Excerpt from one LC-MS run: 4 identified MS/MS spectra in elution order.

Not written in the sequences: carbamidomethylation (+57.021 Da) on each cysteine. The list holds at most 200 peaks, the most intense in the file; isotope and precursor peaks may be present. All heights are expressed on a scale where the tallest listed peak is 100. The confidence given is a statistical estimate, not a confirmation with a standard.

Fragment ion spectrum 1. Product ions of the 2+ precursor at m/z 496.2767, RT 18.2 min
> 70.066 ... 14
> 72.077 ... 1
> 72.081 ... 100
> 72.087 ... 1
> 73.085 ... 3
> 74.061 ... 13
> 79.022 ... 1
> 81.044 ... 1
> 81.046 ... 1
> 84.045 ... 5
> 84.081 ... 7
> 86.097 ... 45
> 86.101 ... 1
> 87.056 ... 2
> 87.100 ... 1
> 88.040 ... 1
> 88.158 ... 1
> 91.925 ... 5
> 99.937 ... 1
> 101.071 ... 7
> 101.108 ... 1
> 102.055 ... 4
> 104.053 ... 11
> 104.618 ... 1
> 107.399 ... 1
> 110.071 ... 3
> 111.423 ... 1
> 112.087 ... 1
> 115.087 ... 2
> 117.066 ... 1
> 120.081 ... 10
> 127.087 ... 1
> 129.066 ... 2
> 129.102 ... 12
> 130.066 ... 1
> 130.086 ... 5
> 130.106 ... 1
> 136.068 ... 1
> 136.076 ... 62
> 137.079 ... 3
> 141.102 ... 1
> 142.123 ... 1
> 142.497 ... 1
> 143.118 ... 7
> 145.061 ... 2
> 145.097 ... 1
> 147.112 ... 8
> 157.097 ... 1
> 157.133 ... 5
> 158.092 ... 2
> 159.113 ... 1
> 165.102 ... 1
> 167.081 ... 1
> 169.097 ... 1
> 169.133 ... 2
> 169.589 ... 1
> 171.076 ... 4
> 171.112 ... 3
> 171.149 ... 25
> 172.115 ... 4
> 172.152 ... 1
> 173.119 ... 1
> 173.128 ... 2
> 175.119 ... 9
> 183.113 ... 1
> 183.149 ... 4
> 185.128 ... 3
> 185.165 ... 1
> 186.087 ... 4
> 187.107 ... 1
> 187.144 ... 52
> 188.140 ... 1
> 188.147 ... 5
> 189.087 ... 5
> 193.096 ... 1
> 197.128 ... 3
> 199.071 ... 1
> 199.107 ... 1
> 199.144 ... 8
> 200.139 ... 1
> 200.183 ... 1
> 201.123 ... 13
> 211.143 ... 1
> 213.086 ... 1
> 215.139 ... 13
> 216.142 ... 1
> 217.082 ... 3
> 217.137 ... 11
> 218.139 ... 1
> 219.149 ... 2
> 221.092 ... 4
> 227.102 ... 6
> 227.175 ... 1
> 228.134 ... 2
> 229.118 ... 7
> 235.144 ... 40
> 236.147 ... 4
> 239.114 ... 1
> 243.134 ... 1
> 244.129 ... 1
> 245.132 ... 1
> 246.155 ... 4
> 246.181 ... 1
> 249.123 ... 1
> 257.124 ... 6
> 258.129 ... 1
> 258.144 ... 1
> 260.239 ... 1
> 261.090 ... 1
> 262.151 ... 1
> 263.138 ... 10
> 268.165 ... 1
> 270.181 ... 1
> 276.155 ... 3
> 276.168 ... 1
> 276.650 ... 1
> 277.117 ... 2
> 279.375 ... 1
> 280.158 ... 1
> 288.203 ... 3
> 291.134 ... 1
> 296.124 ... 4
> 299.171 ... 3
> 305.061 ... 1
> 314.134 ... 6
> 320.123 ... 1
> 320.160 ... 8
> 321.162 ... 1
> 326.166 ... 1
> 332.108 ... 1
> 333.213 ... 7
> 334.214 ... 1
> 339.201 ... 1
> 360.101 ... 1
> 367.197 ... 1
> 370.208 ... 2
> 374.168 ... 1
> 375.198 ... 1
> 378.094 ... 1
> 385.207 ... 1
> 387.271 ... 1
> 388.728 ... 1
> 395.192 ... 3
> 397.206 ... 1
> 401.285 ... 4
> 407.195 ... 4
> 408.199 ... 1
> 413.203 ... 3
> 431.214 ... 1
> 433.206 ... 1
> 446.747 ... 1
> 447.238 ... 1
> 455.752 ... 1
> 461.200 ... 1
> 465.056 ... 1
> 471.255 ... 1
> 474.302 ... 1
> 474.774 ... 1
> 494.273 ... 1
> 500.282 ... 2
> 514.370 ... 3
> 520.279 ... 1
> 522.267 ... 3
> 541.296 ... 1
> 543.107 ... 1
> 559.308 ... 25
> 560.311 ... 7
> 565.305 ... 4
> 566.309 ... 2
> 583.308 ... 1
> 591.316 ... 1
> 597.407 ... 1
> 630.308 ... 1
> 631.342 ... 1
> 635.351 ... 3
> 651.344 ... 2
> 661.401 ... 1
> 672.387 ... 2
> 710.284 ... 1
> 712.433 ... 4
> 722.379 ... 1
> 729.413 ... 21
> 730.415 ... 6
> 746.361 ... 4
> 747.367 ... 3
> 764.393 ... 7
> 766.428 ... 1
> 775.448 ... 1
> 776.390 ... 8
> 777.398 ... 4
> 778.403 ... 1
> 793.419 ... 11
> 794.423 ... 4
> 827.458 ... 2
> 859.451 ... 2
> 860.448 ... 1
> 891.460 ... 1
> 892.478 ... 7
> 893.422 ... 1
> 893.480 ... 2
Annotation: {"70.07": "P immonium", "72.08": "V immonium", "73.09": "V immonium iso1", "84.05": "E-H2O immonium", "84.08": "K-NH3 immonium", "86.10": "L/I immonium", "87.10": "L/I immonium iso1", "101.11": "K immonium", "102.06": "E immonium", "129.10": "y1-H2O", "130.09": "y1-NH3", "130.11": "y1-H2O iso1", "136.08": "Y immonium", "137.08": "Y immonium iso1", "143.12": "GL-CO internal", "147.11": "y1", "159.11": "SV-CO internal", "169.10": "SV-H2O internal", "171.11": "GL internal", "183.15": "LP-CO internal", "187.11": "SV internal", "193.10": "YG-CO internal", "199.11": "PE-CO internal", "211.14": "LP internal", "221.09": "YG internal", "227.10": "PE internal", "235.14": "a2", "236.15": "a2 iso1", "246.18": "y2", "263.14": "b2", "268.17": "GLP internal", "280.16": "y5^2", "296.12": "PES-H2O internal", "314.13": "PES internal", "320.16": "b3", "321.16": "b3 iso1", "333.21": "y3", "334.21": "y3 iso1", "397.21": "GLPE internal", "413.20": "PESV internal", "541.30": "y5-H2O", "559.31": "y5", "560.31": "y5 iso1", "672.39": "y6", "729.41": "y7", "730.42": "y7 iso1", "892.48": "y8", "893.48": "y8 iso1"}
Peptide call: VYGLPESVK (0.99)
Matched intensity: 53%
Likely co-fragmented peptide: TDDM(+15.99)LIIR (2+), giving y1 175.12, b2 217.08, y2 288.20, b3 332.11, y3 401.29, y4 514.37, y5 661.40, y7 891.46

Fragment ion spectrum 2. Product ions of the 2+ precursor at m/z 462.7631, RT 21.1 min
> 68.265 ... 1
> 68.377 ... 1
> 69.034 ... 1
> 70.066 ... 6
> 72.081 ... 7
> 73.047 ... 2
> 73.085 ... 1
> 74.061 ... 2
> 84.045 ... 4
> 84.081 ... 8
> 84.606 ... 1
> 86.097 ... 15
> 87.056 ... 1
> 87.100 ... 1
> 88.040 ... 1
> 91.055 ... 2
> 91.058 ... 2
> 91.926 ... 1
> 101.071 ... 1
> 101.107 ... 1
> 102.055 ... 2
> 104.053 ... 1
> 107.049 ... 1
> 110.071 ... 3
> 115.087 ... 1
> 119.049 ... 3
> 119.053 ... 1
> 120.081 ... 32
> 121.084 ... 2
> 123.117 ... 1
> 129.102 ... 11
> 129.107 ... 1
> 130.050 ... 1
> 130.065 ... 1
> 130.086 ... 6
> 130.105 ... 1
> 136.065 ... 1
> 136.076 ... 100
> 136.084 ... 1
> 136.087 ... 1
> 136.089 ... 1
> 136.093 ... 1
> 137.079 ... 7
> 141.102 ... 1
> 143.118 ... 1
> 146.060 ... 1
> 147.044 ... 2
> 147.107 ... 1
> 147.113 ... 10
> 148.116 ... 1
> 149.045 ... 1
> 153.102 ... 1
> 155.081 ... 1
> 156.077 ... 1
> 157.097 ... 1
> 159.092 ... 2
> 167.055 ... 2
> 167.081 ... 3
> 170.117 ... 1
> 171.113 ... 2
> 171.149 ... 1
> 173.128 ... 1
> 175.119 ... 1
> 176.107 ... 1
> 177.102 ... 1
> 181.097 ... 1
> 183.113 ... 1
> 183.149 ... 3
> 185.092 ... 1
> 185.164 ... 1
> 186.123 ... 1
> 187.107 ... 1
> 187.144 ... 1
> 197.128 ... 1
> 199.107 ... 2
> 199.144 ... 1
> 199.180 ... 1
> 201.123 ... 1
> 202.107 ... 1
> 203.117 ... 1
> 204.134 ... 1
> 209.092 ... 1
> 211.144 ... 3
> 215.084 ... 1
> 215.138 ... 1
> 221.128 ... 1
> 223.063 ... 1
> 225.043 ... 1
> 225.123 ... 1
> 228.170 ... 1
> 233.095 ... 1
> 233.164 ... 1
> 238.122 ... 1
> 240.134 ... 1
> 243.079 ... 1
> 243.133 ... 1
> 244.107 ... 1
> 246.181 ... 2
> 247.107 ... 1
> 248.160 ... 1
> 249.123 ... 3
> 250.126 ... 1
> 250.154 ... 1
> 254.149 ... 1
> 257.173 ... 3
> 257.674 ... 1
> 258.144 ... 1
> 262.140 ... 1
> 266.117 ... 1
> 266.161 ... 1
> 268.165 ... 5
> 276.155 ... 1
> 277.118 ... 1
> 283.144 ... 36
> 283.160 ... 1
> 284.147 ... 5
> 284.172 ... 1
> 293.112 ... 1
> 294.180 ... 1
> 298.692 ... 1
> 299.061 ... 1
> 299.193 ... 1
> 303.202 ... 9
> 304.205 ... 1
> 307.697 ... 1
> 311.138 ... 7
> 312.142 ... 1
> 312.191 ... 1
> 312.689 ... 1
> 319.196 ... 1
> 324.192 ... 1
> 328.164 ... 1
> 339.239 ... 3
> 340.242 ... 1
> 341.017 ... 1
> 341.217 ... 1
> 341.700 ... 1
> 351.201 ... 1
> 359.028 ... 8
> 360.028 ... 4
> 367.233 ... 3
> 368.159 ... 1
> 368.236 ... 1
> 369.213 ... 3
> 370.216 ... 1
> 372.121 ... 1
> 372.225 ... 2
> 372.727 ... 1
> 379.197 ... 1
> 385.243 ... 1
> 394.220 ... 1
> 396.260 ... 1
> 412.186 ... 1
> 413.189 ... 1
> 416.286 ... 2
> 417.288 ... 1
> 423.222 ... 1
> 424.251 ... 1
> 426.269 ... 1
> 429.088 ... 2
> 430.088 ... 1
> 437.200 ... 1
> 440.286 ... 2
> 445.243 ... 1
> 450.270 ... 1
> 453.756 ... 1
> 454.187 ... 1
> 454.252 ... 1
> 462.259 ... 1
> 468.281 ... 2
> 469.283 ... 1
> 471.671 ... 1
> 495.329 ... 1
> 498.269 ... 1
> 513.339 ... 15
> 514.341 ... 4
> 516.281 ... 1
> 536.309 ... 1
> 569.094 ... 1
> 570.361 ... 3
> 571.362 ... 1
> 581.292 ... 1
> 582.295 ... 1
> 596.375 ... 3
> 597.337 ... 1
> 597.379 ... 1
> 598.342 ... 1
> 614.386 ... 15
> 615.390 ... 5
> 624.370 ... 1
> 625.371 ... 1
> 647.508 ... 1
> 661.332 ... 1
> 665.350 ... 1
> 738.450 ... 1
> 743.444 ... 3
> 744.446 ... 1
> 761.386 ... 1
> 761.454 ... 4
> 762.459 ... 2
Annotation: {"70.07": "P immonium", "72.08": "V immonium", "73.09": "V immonium iso1", "74.06": "T immonium", "84.08": "K-NH3 immonium", "86.10": "L/I immonium", "87.10": "L/I immonium iso1", "101.11": "K immonium", "120.08": "F immonium", "121.08": "F immonium iso1", "129.10": "y1-H2O", "130.09": "y1-NH3", "136.08": "Y immonium", "143.12": "LG-CO internal", "147.11": "y1", "148.12": "y1 iso1", "157.10": "GV internal", "171.11": "LG internal", "181.10": "TP-H2O internal", "183.15": "PL-CO internal", "199.11": "TP internal", "211.14": "PL internal", "221.13": "FT-CO internal", "228.17": "y2-H2O", "246.18": "y2", "249.12": "FT internal", "250.13": "FT internal iso1", "257.17": "y5^2", "257.67": "y5^2 iso1", "268.17": "PLG internal", "283.14": "a2", "284.15": "a2 iso1", "294.18": "TPL-H2O internal", "298.69": "y6-H2O^2", "299.19": "y6-H2O^2 iso1", "303.20": "y3", "304.21": "y3 iso1", "307.70": "y6^2", "311.14": "b2", "312.14": "b2 iso1", "312.19": "TPL internal", "367.23": "PLGV internal", "368.24": "PLGV internal iso1", "369.21": "TPLG internal", "370.22": "TPLG internal iso1", "372.23": "y7-H2O^2", "372.73": "y7-H2O^2 iso1", "412.19": "b3", "413.19": "b3 iso1", "416.29": "y4", "417.29": "y4 iso1", "453.76": "precursor-H2O^2", "454.25": "precursor-NH3^2", "513.34": "y5", "514.34": "y5 iso1", "596.38": "y6-H2O", "597.38": "y6-H2O iso1", "614.39": "y6", "615.39": "y6 iso1", "661.33": "b6-H2O", "743.44": "y7-H2O", "744.45": "y7-H2O iso1", "761.45": "y7", "762.46": "y7 iso1"}
Peptide call: YFTPLGVK (0.99)
Matched intensity: 76%

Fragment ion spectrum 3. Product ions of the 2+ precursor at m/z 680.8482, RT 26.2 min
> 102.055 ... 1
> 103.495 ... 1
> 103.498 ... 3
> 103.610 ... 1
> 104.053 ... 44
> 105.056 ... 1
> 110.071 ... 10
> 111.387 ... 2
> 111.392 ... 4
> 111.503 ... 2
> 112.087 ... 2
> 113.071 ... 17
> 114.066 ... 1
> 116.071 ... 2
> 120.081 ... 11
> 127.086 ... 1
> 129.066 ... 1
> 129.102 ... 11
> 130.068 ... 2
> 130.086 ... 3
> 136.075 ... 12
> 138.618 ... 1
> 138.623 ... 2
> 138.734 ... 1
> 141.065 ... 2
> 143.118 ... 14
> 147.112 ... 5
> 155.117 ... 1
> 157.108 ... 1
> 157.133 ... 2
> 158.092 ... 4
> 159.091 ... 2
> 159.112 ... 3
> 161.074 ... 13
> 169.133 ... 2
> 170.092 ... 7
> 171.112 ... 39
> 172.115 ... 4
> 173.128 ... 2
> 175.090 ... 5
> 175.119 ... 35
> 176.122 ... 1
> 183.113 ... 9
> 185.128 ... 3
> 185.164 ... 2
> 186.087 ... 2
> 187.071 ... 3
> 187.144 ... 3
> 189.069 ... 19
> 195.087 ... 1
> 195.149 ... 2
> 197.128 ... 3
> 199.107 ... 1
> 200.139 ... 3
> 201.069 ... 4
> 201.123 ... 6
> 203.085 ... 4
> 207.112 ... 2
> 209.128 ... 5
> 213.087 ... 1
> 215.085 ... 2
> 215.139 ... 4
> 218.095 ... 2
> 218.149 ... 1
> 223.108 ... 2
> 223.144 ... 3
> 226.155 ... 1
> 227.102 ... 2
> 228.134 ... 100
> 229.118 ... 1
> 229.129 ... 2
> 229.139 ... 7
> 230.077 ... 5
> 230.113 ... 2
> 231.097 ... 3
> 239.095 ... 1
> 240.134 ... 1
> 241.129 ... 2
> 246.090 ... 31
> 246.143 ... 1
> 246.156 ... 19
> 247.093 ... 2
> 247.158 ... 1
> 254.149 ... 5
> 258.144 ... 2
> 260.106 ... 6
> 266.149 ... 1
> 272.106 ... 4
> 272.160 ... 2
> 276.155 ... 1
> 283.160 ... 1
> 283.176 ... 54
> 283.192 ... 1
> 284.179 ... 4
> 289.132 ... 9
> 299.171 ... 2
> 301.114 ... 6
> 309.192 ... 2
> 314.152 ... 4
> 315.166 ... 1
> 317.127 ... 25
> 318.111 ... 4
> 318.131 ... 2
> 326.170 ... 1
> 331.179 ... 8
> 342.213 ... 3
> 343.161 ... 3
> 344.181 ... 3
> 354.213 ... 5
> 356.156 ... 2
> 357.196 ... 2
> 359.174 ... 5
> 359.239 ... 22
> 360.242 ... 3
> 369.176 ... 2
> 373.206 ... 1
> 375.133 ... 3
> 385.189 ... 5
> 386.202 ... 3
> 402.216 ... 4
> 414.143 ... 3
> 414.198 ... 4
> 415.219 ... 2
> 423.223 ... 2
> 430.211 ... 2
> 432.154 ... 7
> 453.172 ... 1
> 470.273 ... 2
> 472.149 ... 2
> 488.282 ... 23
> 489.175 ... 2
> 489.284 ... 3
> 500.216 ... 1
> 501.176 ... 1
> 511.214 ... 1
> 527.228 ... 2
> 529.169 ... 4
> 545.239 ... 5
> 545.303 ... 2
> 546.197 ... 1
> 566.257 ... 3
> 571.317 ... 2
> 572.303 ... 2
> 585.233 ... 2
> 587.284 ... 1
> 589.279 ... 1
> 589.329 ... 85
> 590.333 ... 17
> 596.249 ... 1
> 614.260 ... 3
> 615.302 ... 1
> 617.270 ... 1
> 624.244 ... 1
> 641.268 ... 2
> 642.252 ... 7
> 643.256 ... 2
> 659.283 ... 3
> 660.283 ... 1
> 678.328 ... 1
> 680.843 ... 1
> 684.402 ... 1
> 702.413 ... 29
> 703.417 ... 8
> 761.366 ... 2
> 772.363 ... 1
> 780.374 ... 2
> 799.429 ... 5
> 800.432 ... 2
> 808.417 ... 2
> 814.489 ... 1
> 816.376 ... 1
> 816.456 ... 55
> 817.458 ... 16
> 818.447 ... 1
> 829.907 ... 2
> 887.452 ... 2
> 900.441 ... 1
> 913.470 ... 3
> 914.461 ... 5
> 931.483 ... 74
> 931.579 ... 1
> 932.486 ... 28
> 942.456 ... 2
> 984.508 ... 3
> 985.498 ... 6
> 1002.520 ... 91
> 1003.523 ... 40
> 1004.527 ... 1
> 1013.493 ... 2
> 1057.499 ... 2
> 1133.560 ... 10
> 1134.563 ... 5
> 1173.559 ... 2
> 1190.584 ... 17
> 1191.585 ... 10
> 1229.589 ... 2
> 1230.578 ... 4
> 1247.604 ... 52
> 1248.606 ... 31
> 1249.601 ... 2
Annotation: {"102.06": "E immonium", "104.05": "M immonium", "105.06": "M immonium iso1", "112.09": "R-NH3 immonium", "143.12": "a2", "157.11": "y1-H2O", "157.13": "LA-CO internal", "158.09": "y1-NH3", "161.07": "GM-CO internal", "171.11": "b2", "172.12": "b2 iso1", "175.09": "MA-CO internal", "175.12": "y1", "176.12": "y1 iso1", "185.13": "LA internal", "187.07": "AD internal", "187.14": "IT-CO internal", "189.07": "GM internal", "197.13": "IT-H2O internal", "200.14": "a3", "203.09": "MA internal", "213.09": "TE-H2O internal", "215.14": "IT internal", "228.13": "b3", "229.13": "y2-NH3", "229.14": "b3 iso1", "230.08": "DN internal", "231.10": "TE internal", "246.09": "GGM internal", "246.16": "y2", "247.09": "GGM internal iso1", "247.16": "y2 iso1", "260.11": "GMA internal", "301.11": "ADN internal", "317.13": "GGMA internal", "318.11": "MAD internal", "318.13": "GGMA internal iso1", "326.17": "ITE-H2O internal", "331.18": "a4", "342.21": "y3-NH3", "343.16": "DNI internal", "344.18": "ITE internal", "359.17": "b4", "359.24": "y3", "360.24": "y3 iso1", "375.13": "GMAD internal", "402.22": "a5", "414.20": "ADNI internal", "415.22": "TELA internal", "430.21": "b5", "432.15": "MADN internal", "470.27": "y4-H2O", "488.28": "y4", "489.28": "y4 iso1", "527.23": "b6-H2O", "545.24": "b6", "571.32": "y5-H2O", "572.30": "y5-NH3", "587.28": "y11-NH3^2", "589.33": "y5", "590.33": "y5 iso1", "615.30": "y12-H2O^2", "641.27": "b7-H2O", "642.25": "b7-NH3", "643.26": "b7-NH3 iso1", "659.28": "b7", "660.28": "b7 iso1", "680.84": "precursor^2", "684.40": "y6-H2O", "702.41": "y6", "703.42": "y6 iso1", "772.36": "b8", "799.43": "y7-NH3", "800.43": "y7-NH3 iso1", "816.46": "y7", "817.46": "y7 iso1", "913.47": "y8-H2O", "914.46": "y8-NH3", "931.48": "y8", "932.49": "y8 iso1", "984.51": "y9-H2O", "985.50": "y9-NH3", "1002.52": "y9", "1003.52": "y9 iso1", "1004.53": "y9 iso2", "1133.56": "y10", "1134.56": "y10 iso1", "1173.56": "y11-NH3", "1190.58": "y11", "1191.59": "y11 iso1", "1229.59": "y12-H2O", "1230.58": "y12-NH3", "1247.60": "y12", "1248.61": "y12 iso1", "1249.60": "y12 iso2"}
Peptide call: IGGMADNITELAR (0.99)
Matched intensity: 78%

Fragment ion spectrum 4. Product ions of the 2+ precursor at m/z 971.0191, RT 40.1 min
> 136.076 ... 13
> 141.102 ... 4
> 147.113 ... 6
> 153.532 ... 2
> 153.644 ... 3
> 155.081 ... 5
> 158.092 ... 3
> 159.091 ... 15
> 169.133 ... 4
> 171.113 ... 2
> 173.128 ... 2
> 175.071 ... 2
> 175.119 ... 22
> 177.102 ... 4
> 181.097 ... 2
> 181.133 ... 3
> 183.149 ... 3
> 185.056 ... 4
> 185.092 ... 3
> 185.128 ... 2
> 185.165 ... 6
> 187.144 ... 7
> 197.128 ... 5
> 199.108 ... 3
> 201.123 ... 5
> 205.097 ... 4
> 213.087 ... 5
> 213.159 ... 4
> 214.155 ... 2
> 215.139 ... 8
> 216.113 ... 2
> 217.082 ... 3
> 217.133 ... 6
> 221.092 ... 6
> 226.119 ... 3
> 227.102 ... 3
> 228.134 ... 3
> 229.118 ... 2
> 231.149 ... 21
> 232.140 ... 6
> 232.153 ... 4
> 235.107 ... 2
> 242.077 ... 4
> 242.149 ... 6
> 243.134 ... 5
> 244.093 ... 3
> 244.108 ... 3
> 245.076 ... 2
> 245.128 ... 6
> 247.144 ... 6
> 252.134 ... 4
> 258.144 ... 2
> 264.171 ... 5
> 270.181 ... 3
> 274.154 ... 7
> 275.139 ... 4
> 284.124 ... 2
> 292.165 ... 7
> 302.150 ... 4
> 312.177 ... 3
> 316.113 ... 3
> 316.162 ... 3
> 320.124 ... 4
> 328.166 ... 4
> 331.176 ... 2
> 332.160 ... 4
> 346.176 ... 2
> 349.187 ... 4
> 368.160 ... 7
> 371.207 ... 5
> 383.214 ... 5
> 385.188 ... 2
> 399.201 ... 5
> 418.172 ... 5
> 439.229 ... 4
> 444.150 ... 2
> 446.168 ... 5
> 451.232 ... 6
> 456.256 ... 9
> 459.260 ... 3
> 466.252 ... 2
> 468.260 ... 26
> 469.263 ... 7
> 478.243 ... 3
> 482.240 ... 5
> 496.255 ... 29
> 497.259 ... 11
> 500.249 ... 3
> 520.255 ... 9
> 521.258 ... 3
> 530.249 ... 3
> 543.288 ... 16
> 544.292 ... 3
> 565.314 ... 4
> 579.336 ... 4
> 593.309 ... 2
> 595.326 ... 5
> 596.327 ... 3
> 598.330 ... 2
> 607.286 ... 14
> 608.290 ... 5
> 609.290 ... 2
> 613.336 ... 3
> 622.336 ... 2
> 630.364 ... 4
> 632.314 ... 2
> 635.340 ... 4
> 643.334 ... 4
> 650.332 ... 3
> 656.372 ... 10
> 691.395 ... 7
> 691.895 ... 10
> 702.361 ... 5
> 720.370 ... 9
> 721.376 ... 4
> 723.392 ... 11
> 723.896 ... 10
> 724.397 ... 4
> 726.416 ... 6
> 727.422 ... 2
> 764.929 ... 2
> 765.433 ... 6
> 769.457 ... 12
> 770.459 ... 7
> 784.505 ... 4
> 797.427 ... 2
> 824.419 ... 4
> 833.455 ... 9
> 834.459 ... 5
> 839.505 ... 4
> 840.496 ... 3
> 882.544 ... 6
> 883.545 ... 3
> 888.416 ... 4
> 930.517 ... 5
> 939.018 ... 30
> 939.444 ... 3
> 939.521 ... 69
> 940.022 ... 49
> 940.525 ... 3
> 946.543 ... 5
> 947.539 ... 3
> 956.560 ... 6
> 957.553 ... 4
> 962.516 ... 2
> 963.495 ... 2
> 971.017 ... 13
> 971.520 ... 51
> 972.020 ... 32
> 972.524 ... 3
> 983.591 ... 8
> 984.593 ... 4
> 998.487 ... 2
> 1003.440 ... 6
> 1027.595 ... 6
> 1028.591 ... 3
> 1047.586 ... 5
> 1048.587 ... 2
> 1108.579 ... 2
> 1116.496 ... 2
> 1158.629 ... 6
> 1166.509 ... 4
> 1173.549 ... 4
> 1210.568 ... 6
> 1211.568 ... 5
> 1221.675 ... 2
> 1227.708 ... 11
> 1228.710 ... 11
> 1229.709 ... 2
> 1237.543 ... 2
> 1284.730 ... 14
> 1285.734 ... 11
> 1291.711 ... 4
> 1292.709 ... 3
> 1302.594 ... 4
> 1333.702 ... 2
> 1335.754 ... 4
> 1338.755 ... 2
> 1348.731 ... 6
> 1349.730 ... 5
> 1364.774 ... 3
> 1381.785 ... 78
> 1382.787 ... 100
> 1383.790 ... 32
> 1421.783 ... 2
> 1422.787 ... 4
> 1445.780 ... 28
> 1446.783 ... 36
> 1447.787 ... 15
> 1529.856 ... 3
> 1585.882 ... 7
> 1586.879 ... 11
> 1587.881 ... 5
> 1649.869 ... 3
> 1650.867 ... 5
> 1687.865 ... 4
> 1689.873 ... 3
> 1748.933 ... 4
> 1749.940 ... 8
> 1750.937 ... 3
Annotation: {"136.08": "Y immonium", "158.09": "y1-NH3", "175.12": "y1", "252.13": "PGP internal", "264.17": "a2", "274.15": "b2-H2O", "275.14": "b2-NH3", "292.17": "b2", "302.15": "GFP internal", "328.17": "PFT-H2O internal", "331.18": "b3-H2O", "332.16": "b3-NH3", "346.18": "PFT internal", "349.19": "b3", "368.16": "YGF internal", "399.20": "FPGP internal", "456.26": "y4-CH4SO", "459.26": "PFTI internal", "468.26": "a4", "469.26": "a4 iso1", "478.24": "b4-H2O", "496.26": "b4", "497.26": "b4 iso1", "500.25": "PGPFT internal", "520.26": "y4", "521.26": "y4 iso1", "543.29": "y5-CH4SO", "544.29": "y5-CH4SO iso1", "565.31": "a5", "593.31": "b5", "607.29": "y5", "608.29": "y5 iso1", "609.29": "y5 iso2", "613.34": "PGPFTI internal", "622.34": "a6", "632.31": "b6-H2O", "650.33": "b6", "656.37": "y6-CH4SO", "691.40": "y13-CH4SO^2", "691.90": "y13-CH4SO^2 iso1", "702.36": "y6-H2O", "720.37": "y6", "721.38": "y6 iso1", "723.39": "y13^2", "723.90": "y13^2 iso1", "724.40": "y13^2 iso2", "769.46": "y7-CH4SO", "770.46": "y7-CH4SO iso1", "833.46": "y7", "834.46": "y7 iso1", "882.54": "y8-CH4SO", "883.55": "y8-CH4SO iso1", "939.02": "precursor-CH4SO^2", "946.54": "y8", "947.54": "y8 iso1", "971.02": "precursor^2", "983.59": "y9-CH4SO", "984.59": "y9-CH4SO iso1", "1047.59": "y9", "1048.59": "y9 iso1", "1108.58": "b10", "1221.68": "b11", "1227.71": "y11-CH4SO", "1228.71": "y11-CH4SO iso1", "1229.71": "y11-CH4SO iso2", "1284.73": "y12-CH4SO", "1285.73": "y12-CH4SO iso1", "1291.71": "y11", "1292.71": "y11 iso1", "1348.73": "y12", "1349.73": "y12 iso1", "1381.79": "y13-CH4SO", "1382.79": "y13-CH4SO iso1", "1383.79": "y13-CH4SO iso2", "1421.78": "b13", "1445.78": "y13", "1446.78": "y13 iso1", "1447.79": "y13 iso2", "1585.88": "y15-CH4SO", "1586.88": "y15-CH4SO iso1", "1587.88": "y15-CH4SO iso2", "1649.87": "y15", "1650.87": "y15 iso1", "1748.93": "y16-CH4SO", "1749.94": "y16-CH4SO iso1", "1750.94": "y16-CH4SO iso2"}
Peptide call: KYGFPGPFTILISPTM(+15.99)R (0.99)
Matched intensity: 57%

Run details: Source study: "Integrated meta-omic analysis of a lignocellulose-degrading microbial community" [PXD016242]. Sample details: organism: SEM1b microbial consortium (Ruminiclostridium thermocellum, Coprothermobacter proteolyticus, Methanothermobacter thermautotrophicus and others); material: cells from culture; medium: spruce cellulose medium; time: 13 h. Peptides were generated by digestion with trypsin. The instrument in this experiment was Q Exactive; ions were fragmented by HCD.